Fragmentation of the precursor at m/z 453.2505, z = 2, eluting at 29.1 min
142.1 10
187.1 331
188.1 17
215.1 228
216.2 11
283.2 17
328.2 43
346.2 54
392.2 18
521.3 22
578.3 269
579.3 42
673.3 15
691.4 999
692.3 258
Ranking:
#1 TIIGEGTSK (confident)
Modifications: none | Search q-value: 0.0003 | Protein match: transketolase (tktA, Q600M4) | Location: 240-248 | Species: Mesomycoplasma hyopneumoniae | Measured neutral mass: 904.486 Da
Peak assignments:
142.1 10 unknown
187.1 331 a2
188.1 17 unknown
215.1 228 b2
216.2 11 unknown
283.2 17 unknown
328.2 43 b3
346.2 54 y7(2+)
392.2 18 y4
521.3 22 y5
578.3 269 y6
579.3 42 y6 13C
673.3 15 y7-H2O
691.4 999 y7
692.3 258 y7 13C

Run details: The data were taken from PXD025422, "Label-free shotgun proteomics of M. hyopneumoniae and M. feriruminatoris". The study's record names Mesomycoplasma hyopneumoniae 232 and Mycoplasma feriruminatoris. Recorded for this sample: strain: 232; material: cells; medium: Hayflick medium without glucose with 0.5% sodium pyruvate; time: 48 h growth. The peptides come from proteins digested with trypsin. Acquired on LTQ Orbitrap Velos with CID. The fragment scans are low resolution (about ±0.5 m/z).